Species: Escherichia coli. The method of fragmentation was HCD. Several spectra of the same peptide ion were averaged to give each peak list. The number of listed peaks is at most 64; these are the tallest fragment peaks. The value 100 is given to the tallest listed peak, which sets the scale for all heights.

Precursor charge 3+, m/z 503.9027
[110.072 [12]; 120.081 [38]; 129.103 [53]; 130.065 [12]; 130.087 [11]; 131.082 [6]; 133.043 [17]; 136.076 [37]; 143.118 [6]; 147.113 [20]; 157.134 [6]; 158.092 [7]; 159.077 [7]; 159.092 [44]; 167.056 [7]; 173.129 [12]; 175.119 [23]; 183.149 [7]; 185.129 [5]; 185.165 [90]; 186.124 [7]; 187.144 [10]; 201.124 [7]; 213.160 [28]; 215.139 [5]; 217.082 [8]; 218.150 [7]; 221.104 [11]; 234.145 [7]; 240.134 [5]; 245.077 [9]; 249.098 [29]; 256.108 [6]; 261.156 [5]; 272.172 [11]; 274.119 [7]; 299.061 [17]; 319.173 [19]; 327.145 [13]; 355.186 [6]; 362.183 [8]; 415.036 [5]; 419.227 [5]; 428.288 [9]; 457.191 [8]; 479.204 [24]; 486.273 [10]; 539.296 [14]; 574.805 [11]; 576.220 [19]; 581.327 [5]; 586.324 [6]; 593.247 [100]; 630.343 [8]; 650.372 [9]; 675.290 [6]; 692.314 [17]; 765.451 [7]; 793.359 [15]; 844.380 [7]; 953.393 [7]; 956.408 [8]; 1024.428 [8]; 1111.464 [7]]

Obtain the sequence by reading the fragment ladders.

Precursor at m/z 503.9027 and 3+, hence neutral mass 1508.686 Da.

y ladder as read from the C-terminus, with water plus a proton (19.018) as the base:
y1 175.119: +156.101 = R
y3 319.173: +144.054 = maybe G + S; order not shown
y ion 479.204: +160.031 = maybe C + G; order not shown
y ion 593.247: +114.043 = N
y ion 692.314: +99.067 = V
y ion 793.359: +101.045 = T
y ion 953.393: +160.034 = maybe C + G; order not shown
y ion 1024.428: +71.035 = A
y ion 1111.464: +87.036 = S
Delta mass, final y ion to intact peptide (MH+): 398.23 = unidentified residues

b ladder from the N-terminus, baseline proton = 1.007:
b2 213.160: +212.153 = maybe L/I + V; order not shown
b4 486.273: +273.113 = maybe S + W; order not shown

The complement of y 1111.464 lies 186.08 from b 213.160: W

Together the steps give [212.153]WSA[160.034]TVN[160.031][144.054]R, with each open stretch written as its mass.

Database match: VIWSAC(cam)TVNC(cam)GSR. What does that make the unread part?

VI accounts for the 212.153 gap (calc. 212.152).
C(cam) accounts for the 160.034 gap (calc. 160.031).
C(cam) accounts for the 160.031 gap (calc. 160.031).
GS accounts for the 144.054 gap (calc. 144.053).
Peptide mass: 1508.686 Da (calculated).

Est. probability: 0.99
Fragment annotation: [(131.082, "internal SA-CO"), (133.043, "immonium C(cam)"), (158.092, "y1-NH3+"), (159.077, "internal SA"), (159.092, "immonium W"), (173.129, "internal TV-CO"), (175.119, "y1+"), (185.165, "a2+"), (201.124, "internal TV"), (213.160, "b2+"), (256.108, "internal WS-H2O"), (274.119, "internal WS"), (319.173, "y3+"), (479.204, "y4+"), (486.273, "b4+"), (539.296, "b5-H2O+"), (576.220, "y5-NH3+"), (593.247, "y5+"), (675.290, "y6-NH3+"), (692.314, "y6+"), (793.359, "y7+"), (953.393, "y8+"), (1024.428, "y9+"), (1111.464, "y10+")]